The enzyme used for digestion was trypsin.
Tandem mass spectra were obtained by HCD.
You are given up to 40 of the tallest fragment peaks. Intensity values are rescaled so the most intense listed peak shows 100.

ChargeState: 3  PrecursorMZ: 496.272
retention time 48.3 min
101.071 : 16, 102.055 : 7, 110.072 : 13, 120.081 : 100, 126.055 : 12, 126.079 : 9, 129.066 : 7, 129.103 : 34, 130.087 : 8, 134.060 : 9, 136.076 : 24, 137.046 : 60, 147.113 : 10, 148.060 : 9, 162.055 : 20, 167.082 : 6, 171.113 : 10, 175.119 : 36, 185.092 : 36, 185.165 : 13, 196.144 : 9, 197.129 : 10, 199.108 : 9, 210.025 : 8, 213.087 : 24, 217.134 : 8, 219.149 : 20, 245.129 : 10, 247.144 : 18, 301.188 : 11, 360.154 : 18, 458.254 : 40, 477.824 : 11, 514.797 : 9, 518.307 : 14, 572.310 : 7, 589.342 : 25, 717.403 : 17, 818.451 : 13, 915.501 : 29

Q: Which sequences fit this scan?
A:
1) DPFVLPTQASQKR - very high

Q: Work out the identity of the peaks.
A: 120.08 F immonium, 458.25 y8 2+, 185.09 a2, 175.12 y1, 915.50 y8, 589.34 y5, 213.09 b2, 219.15 FV-CO internal, 360.15 b3, 247.14 FV internal, 717.40 y6, 101.07 Q immonium, 518.31 y4, 818.45 y7, 171.11 PT-CO internal, 245.13 PF internal, 199.11 PT internal, 514.80 y9 2+, 217.13 PF-CO internal, 572.31 b5

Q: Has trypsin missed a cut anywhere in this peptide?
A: 1 (after K12).

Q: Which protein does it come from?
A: 3'-5' RNA helicase YTHDC2 (YTHDC2, Q9H6S0), residues 868 to 880.

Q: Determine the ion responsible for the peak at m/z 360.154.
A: The ion observed at m/z 360.154 is b3. It represents the first 3 residues (DPF), charge 1+.

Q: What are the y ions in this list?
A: y1, y4, y5, y6, y7, y8 and y9.